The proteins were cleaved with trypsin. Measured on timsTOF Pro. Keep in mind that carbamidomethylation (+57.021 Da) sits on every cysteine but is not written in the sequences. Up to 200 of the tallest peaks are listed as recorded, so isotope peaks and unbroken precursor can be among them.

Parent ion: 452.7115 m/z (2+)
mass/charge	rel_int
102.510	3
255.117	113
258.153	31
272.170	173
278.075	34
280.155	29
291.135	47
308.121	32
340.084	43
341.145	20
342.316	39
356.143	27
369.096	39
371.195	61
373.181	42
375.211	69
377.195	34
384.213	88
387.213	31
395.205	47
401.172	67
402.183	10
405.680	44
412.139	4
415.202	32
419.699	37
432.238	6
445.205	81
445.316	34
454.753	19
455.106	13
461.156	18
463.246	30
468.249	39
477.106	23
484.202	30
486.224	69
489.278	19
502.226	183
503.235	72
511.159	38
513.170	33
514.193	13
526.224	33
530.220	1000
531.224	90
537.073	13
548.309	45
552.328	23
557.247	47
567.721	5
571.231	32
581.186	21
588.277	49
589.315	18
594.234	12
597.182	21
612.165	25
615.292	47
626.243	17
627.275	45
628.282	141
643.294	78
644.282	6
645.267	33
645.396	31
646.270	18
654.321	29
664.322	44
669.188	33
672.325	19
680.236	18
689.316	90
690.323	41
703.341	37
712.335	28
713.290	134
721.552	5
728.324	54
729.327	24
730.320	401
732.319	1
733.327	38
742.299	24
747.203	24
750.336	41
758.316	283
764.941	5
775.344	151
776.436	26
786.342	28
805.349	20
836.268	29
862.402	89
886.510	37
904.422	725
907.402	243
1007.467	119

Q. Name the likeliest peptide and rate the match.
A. DREEPMK
P(correct): 85%
Other candidates: anything else 15%

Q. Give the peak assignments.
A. b4 (530.220), p (904.422), a6 (730.320), b6 (758.316), a4 (502.226), b4 13C (531.224), y3 (375.211), b3 (401.172), y5-H2O (615.292), y6(2+) (395.205), b5 (627.275), a3 (373.181)

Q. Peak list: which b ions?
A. b3, b4, b5 and b6.